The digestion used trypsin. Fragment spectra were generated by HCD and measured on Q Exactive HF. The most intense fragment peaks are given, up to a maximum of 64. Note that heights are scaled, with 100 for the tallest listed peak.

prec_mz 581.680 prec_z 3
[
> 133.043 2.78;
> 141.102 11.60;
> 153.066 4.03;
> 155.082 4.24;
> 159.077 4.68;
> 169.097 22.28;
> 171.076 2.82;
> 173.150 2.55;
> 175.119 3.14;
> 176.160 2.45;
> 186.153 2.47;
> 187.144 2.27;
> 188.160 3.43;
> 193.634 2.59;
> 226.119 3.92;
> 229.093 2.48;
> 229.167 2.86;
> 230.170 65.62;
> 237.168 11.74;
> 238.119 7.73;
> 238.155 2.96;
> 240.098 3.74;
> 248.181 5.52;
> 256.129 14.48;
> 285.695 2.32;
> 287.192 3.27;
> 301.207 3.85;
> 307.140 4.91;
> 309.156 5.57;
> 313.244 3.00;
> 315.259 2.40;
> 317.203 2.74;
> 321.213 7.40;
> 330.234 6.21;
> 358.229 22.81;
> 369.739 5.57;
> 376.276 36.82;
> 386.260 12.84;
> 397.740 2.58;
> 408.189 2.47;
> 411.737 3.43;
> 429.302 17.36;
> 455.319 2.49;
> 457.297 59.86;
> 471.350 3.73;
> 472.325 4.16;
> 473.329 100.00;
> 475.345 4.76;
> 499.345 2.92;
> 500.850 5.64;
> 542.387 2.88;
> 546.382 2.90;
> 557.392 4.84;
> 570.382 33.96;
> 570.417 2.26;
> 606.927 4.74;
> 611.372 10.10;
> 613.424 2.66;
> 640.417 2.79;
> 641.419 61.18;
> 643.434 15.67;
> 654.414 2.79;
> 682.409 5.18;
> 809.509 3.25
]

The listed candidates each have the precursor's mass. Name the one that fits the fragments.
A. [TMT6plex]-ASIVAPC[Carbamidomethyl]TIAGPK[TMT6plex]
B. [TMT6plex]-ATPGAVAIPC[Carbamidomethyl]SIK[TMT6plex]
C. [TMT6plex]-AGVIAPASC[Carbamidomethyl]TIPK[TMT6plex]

Candidate C. b and y ions matched to peaks: 4 for A, 2 for B and 9 for C.

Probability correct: 99%
Identified fragments: y2 473.33; tag ion 230.17; b5 641.42; b3 457.30; y1 376.28; b4 570.38; b2 358.23; AP internal 169.10; a3 429.30; PAS internal 256.13; y2(2+) 237.17; AP-CO internal 141.10; PAS-H2O internal 238.12; a2 330.23; AS internal 159.08; b1 301.21; b7 809.51; a4 542.39; Imm-C(cam) 133.04; a5 613.42; y2-H2O 455.32